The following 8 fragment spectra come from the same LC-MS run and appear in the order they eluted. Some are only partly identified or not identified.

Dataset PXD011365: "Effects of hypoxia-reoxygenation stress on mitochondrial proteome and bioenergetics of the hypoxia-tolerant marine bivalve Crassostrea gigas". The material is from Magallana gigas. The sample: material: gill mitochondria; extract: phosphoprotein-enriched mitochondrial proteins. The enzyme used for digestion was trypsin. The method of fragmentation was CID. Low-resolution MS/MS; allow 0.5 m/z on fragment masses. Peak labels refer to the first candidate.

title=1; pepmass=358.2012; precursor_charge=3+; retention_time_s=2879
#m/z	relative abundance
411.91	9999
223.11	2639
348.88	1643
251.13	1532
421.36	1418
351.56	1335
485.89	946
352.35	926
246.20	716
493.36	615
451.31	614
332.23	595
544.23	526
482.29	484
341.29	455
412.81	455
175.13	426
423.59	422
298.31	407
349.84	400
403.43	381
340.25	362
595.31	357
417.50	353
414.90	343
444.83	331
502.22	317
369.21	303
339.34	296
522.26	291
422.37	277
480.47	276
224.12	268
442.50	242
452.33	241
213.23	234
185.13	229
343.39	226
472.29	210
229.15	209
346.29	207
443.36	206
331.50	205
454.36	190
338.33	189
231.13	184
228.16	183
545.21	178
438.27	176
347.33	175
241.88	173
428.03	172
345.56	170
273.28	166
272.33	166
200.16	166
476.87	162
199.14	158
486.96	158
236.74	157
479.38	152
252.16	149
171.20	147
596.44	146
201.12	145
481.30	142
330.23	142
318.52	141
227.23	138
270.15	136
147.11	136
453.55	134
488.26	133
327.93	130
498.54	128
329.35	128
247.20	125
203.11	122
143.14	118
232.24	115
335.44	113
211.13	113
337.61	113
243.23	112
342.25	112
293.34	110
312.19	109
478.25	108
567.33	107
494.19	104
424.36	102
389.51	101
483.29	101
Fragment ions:
y1 175.13
y3 369.21
y4 482.29
y5 595.31
y7^2 411.91
b2 251.13
b7^2 421.36
a2 223.11
y4 isotope 483.29
y5 isotope 596.44
Candidates: {"SYNILIHGR": "confident, 99%"}

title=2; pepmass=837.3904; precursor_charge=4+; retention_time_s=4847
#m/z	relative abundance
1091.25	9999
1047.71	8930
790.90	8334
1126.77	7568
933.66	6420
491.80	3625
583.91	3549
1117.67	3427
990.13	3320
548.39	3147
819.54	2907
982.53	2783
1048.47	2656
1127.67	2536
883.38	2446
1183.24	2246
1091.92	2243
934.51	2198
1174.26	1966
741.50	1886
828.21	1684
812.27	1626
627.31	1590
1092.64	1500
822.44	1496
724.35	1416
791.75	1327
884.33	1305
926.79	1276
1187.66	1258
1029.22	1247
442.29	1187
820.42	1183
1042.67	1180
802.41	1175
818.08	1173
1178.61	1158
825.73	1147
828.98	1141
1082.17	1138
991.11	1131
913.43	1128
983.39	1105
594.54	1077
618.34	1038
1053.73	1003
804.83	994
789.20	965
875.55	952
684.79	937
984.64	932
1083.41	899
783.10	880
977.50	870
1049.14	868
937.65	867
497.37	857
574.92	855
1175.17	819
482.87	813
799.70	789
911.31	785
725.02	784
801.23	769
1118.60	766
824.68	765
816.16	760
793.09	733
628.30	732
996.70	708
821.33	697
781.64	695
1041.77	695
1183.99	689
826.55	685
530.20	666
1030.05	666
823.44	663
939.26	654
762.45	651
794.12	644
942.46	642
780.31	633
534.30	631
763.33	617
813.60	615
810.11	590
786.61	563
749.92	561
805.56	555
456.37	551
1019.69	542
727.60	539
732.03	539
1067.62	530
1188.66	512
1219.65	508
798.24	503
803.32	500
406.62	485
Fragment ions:
y19^2 990.13
y20^2 1047.71
y21^2 1091.25
y22^2 1126.77
y23^2 1183.24
b8 812.27
b9 883.38
b9^2 442.29
b10 982.53
b10^2 491.80
b11^2 548.39
b12^2 583.91
y22-H2O^2 1117.67
b7-NH3 724.35
y18^2 or b19^2 933.66
y10-NH3 or b29^3 977.50
b9 isotope 884.33
b10 isotope 983.39
Candidates: {"HSGDTDQAAVLASDIPVTSTKEEEDSGSTGVDK": "confident, 98%"}

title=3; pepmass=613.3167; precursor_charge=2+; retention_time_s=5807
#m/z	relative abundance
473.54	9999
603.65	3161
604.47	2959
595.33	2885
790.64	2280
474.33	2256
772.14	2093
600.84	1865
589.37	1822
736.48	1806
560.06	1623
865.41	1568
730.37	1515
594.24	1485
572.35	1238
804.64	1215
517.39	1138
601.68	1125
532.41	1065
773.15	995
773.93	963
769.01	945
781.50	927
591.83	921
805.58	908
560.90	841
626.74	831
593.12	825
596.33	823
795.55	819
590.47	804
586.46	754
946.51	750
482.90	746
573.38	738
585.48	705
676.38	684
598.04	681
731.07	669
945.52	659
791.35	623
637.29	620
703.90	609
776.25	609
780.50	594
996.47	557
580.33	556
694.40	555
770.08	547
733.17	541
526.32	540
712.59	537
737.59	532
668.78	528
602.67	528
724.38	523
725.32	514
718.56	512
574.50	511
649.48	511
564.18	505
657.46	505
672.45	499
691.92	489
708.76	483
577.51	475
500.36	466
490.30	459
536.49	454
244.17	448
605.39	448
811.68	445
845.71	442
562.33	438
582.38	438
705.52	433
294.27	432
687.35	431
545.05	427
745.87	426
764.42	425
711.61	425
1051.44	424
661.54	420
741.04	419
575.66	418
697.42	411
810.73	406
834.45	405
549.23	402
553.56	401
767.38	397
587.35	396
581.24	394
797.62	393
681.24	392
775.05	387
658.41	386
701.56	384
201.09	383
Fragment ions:
y4 532.41
y5 589.37
y6 736.48
y7 865.41
b5 490.30
b6 637.29
b7 694.40
b8 791.35
y5-NH3 572.35
y8-H2O 946.51
b3-H2O 244.17
b7-H2O 676.38
y5 isotope 590.47
y6 isotope 737.59
Candidates: {"SSSVEFGPFIR": "confident, 99%"}

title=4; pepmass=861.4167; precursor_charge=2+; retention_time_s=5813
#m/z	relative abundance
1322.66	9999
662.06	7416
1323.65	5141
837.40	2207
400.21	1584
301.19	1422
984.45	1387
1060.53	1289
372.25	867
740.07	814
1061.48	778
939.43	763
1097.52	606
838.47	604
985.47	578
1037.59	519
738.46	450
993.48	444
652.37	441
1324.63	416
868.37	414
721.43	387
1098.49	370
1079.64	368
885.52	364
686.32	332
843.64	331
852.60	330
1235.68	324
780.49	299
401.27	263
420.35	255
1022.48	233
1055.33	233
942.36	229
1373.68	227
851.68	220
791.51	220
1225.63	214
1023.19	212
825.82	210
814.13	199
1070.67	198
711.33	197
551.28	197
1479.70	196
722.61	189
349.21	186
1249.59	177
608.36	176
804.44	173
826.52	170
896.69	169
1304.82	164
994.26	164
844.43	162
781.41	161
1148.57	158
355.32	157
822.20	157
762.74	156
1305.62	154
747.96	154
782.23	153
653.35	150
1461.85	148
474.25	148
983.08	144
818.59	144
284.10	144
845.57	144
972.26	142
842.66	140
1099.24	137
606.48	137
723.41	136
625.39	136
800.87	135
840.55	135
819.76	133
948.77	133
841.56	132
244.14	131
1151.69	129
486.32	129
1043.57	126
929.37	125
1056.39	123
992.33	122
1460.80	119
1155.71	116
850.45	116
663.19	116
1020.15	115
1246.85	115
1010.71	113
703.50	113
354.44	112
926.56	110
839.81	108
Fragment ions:
y4 420.35
y6 652.37
y8 780.49
y9 837.40
y10 984.45
y11 1097.52
y12 1225.63
y13 1322.66
y13^2 662.06
y15^2 740.07
b3 301.19
b4 400.21
b7 738.46
b8 885.52
b9 942.36
b14 1373.68
y11-H2O 1079.64
b7-NH3 721.43
b8-NH3 868.37
a4 372.25
prec-H2O^2 852.60
b4 isotope 401.27
y6 isotope 653.35
b7-NH3 isotope 722.61
y8 isotope 781.41
y9 isotope 838.47
y10 isotope 985.47
y11 isotope 1098.49
y13 isotope 1323.65
Candidates: {"NEGVPQLFGGATMASSR": "confident, 99%"}

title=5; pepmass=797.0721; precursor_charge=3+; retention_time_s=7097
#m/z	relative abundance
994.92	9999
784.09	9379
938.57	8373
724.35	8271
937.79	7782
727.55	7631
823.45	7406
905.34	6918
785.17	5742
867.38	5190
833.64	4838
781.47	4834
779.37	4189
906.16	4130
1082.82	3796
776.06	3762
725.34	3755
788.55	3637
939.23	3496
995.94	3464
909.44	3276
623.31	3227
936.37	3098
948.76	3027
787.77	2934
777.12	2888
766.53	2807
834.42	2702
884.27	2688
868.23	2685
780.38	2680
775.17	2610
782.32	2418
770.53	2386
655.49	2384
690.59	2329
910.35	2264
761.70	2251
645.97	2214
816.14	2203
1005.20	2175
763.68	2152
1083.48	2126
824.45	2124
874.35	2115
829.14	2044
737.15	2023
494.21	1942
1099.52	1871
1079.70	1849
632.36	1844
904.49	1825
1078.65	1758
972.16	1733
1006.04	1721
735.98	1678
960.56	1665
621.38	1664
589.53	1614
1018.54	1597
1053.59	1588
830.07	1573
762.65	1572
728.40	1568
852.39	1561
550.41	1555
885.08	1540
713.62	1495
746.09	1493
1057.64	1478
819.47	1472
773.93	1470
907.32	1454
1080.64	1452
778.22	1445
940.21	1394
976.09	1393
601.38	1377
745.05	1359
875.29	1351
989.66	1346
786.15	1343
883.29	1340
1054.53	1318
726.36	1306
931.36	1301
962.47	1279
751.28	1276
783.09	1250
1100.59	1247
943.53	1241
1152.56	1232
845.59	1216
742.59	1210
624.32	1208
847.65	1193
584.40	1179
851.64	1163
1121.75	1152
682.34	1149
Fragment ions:
y4 494.21
y5 623.31
y6 724.35
y7 823.45
y8 936.37
y9 1099.52
y11^2 655.49
y16^2 972.16
b10^2 589.53
b11^2 645.97
b12^2 727.55
b14^2 833.64
b16^2 948.76
b17^2 1005.20
b18^2 1078.65
y13^2 or b13^2 784.09
y5 isotope 624.32
y6 isotope 725.34
y7 isotope 824.45
y9 isotope 1100.59
Candidates: {"LYAVC[+57.0215]TDKEPIYIVTELM[+15.9949]SK": "confident, 99%"}

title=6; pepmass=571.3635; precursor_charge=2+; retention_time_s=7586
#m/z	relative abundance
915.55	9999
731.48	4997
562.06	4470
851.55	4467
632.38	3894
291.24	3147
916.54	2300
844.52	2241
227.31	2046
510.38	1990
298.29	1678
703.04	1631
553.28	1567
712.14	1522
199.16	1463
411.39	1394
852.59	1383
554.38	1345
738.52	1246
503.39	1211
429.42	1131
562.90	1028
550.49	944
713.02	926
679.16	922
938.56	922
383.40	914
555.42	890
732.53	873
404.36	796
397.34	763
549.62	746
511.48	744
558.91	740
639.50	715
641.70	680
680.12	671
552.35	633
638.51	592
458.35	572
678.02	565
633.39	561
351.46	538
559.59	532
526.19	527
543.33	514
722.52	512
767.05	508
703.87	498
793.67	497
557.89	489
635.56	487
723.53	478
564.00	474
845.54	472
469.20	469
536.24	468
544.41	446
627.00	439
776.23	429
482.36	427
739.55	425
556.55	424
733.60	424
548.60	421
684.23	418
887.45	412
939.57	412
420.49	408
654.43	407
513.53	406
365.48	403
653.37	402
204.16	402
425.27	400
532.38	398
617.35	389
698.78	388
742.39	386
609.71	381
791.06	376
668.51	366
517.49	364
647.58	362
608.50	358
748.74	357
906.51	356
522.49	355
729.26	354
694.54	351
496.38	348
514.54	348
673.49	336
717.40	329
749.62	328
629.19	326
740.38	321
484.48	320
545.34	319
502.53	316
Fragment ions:
y2 204.16
y3 291.24
y4 404.36
y5 503.39
y6 632.38
y7 731.48
y8 844.52
y9 915.55
b2 227.31
b3 298.29
b4 411.39
b5 510.38
b6 639.50
b7 738.52
b8 851.55
b9 938.56
a2 199.16
a4 383.40
prec-H2O^2 562.06
b5 isotope 511.48
y6 isotope 633.39
y7 isotope 732.53
b7 isotope 739.55
y8 isotope 845.54
b8 isotope 852.59
y9 isotope 916.54
b9 isotope 939.57
Candidates: {"LIALVEVLSGK": "confident, 99%"}

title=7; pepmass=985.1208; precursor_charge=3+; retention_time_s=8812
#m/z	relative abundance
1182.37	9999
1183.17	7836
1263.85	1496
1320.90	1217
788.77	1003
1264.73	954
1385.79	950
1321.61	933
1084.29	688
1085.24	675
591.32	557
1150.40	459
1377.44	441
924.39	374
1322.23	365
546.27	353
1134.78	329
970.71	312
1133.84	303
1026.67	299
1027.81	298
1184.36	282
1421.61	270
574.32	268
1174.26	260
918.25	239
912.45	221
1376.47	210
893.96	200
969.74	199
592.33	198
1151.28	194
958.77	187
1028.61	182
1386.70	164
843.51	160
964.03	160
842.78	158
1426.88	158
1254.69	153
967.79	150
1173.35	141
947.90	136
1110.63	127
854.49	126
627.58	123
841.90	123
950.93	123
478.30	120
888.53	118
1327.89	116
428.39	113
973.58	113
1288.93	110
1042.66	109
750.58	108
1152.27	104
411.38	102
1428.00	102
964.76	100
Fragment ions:
y17^2 1026.67
y18^2 1084.29
y19^2 1133.84
y20^2 1182.37
y20^3 788.77
y21^2 1263.85
y22^2 1320.90
b5 591.32
b5-NH3 574.32
b5 isotope 592.33
Candidates: {"LAENYPVDLYYLMDLSNSM[+15.9949]ADDKEK": "possible, 60%", "LAENYPVDLYYLM[+15.9949]DLSNSMADDKEK": "unlikely, 30%"}
Positional isomers that this scan does not fully resolve.

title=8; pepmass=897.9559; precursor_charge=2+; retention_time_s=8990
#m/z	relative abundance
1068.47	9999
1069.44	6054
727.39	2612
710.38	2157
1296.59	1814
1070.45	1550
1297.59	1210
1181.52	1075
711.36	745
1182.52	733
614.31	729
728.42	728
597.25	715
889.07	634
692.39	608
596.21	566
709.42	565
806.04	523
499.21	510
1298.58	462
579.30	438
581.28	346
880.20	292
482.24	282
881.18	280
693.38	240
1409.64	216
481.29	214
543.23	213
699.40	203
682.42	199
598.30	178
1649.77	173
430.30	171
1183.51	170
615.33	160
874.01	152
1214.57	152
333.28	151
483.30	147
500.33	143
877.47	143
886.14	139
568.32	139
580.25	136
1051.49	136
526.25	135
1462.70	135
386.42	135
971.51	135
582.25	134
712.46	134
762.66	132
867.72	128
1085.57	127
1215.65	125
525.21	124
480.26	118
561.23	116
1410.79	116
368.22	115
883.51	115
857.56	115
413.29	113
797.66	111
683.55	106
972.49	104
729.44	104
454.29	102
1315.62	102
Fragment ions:
y3 480.26
y4 581.28
y8 1068.47
y9 1181.52
y10 1296.59
y11 1409.64
y13^2 806.04
b5 499.21
b6 614.31
b7 727.39
b10 1085.57
b13 1462.70
y5-H2O 692.39
b5-H2O 481.29
b5-NH3 482.24
b6-H2O 596.21
b6-NH3 597.25
b7-H2O 709.42
a7 699.40
y5 or b7-NH3 710.38
prec-H2O^2 889.07
b5 isotope 500.33
y4 isotope 582.25
b6-NH3 isotope 598.30
b6 isotope 615.33
b7 isotope 728.42
y8 isotope 1069.44
y9 isotope 1182.52
y11 isotope 1410.79
Candidates: {"ALSNLDIPNFETFWK": "confident, 99%"}